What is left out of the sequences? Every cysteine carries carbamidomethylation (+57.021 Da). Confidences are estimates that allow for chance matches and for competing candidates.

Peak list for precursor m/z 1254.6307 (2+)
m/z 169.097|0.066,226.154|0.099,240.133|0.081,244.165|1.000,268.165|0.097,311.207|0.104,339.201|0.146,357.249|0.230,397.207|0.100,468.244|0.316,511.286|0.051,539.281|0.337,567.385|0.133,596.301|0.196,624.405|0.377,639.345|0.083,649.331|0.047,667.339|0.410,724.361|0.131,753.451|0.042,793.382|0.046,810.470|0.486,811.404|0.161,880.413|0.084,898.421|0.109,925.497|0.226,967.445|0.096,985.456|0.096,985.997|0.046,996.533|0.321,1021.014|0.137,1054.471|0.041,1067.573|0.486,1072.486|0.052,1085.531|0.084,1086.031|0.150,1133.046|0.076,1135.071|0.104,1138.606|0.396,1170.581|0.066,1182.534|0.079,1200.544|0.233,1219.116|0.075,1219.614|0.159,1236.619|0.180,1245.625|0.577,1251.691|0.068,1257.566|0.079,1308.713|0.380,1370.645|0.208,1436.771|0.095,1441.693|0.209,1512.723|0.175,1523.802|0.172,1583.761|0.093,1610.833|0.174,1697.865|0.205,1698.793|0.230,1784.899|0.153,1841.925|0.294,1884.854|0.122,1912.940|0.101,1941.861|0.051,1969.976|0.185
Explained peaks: y2 +PK 244.165, y3 +L 357.249, y5 +PL 567.385, y6 +G 624.405, y7 +E 753.451, y8 +G 810.470, y9 +D 925.497, y10 +A 996.533, y11 +A 1067.573, y12 +A 1138.606, y13 +L 1251.691, y14 +G 1308.713, y15 +Q 1436.771, y16 +S 1523.802, y17 +S 1610.833, y18 +S 1697.865, y19 +S 1784.899, y20 +G 1841.925, y21 +A 1912.940, y22 +G 1969.976, y23++ +A 1021.014, y24++ +E 1085.531, y25++ +V 1135.071, y26++ +A 1170.581, y27++ +P 1219.116, b2 +AP 169.097, b3 +A 240.133, b4 +V 339.201, b5 +E 468.244, b6 +A 539.281, b7 +G 596.301, b8 +A 667.339, b9 +G 724.361, b11 +SS 898.421, b12 +S 985.456, b13 +S 1072.486, b14 +Q 1200.544, b15 +G 1257.566, b16 +L 1370.645, b17 +A 1441.693, b18 +A 1512.723, b19 +A 1583.761, b20 +D 1698.793, b22 +GE 1884.854, b23 +G 1941.861, y2-H2O 226.154, b8-H2O 649.331, b10-H2O 793.382, b11-H2O 880.413, b12-H2O 967.445, b13-H2O 1054.471, b14-H2O 1182.534, a4 311.207, a6 511.286, a8 639.345, parent-H2O++ 1245.625, internal PAV 268.165, internal PAVE 397.207, y24++ isotope 1086.031, y27++ isotope 1219.614
Interpretation: APAVEAGAGSSSSQGLAAADGEGPLLPK 99%
Molecular formula: C106H174N30O40
Precursor error: -1.4 ppm
Share of listed intensity explained: 96%
Observed mass: 2507.247 Da
Residues whose order the peaks leave open: P24-L25, P27-K28

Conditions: The sample: run type: standard. MS2 fragmentation method: HCD. The sample consists of synthetic peptides.